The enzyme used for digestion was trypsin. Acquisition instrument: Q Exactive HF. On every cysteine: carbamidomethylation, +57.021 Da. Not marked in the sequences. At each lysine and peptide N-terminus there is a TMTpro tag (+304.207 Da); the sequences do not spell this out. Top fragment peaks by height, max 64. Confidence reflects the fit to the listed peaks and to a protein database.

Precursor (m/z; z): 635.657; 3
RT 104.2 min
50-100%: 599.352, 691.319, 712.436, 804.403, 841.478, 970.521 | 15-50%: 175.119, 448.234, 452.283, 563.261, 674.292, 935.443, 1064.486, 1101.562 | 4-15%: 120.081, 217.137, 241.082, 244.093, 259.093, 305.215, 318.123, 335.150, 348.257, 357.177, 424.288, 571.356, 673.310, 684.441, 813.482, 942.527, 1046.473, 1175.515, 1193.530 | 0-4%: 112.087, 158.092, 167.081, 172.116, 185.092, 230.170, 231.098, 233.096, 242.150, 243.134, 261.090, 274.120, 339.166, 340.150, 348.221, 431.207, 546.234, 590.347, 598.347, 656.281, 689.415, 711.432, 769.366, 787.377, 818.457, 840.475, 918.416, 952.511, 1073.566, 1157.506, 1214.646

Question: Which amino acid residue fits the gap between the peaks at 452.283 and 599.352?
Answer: Taking the difference yields 147.069, in agreement with phenylalanine (F), residue mass 147.068.

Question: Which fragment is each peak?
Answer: imm. R-NH3 = 112.087; imm. F = 120.081; y1-NH3 = 158.092; y1 = 175.119; internal-EE-CO = 231.098; internal-EM-CO = 233.096; internal-EE-H2O = 241.082; internal-IQ = 242.150; internal-IE = 243.134; internal-QD = 244.093; internal-EE = 259.093; internal-EM = 261.090; internal-LC = 274.120; cleaved tag = 305.215; y2-NH3 = 318.123; y2 = 335.150; internal-IQD = 357.177; a1 = 424.288; y3-NH3 = 431.207; y3 = 448.234; b1 = 452.283; y4-NH3 = 546.234; y4 = 563.261; a2 = 571.356; b2 = 599.352; y5-H2O = 673.310; y5-NH3 = 674.292; a3 = 684.441; y5 = 691.319; b3 = 712.436; y6-NH3 = 787.377; y6 = 804.403; a4 = 813.482; b4 = 841.478; y7-NH3 = 918.416; y7 = 935.443; a5 = 942.527; b5-H2O = 952.511; b5 = 970.521; y8-H2O = 1046.473; y8 = 1064.486; a6 = 1073.566; b6 = 1101.562; y9-H2O = 1175.515; y9 = 1193.530; b7 = 1214.646

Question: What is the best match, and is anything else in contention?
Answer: FFIEEMIQDLCR, 99%

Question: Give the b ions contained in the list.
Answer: b1, b2, b3, b4, b5, b6 and b7.

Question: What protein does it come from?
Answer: UDP-glucose 4-epimerase (Gale, P18645), residues 161 to 172.

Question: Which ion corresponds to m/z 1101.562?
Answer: The peak at m/z 1101.562 is b6: the first 6 residues (FFIEEM), charge 1+.

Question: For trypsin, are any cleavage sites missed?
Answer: Zero.